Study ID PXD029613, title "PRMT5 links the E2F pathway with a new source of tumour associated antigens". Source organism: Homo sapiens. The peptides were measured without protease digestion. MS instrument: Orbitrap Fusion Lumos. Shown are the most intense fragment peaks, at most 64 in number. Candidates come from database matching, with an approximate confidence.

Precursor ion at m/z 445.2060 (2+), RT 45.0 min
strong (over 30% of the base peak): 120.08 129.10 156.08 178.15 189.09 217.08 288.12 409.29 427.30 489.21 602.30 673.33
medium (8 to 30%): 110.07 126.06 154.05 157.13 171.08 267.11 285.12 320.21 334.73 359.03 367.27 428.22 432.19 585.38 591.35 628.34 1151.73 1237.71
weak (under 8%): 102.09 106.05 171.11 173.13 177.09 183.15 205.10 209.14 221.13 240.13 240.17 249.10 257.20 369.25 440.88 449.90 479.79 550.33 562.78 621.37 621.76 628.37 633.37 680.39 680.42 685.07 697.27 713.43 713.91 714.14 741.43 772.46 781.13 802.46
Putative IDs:
* SEALGFEH | almost certain, 99%
Mods: none; Calculated mass: 888.3977 Da; Intensity explained: 45%; Bonds covered: 6 of 7; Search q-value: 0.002; Protein: Probable ATP-dependent RNA helicase DDX56 (DDX56, Q9NY93); Taxon: Homo sapiens; Observed mass: 888.397 Da; Order not shown by the fragments: S1-E2
Fragment ions: y1 +H = 156.08; y2 +E = 285.12; y3 +F = 432.19; y4 +G = 489.21; y5 +L = 602.30; y6 +A = 673.33; b2 +SE = 217.08; b3 +A = 288.12; y2-H2O = 267.11; a2 = 189.09; internal-LG = 171.11; internal-GF = 205.10; imm(H) = 110.07; imm(F) = 120.08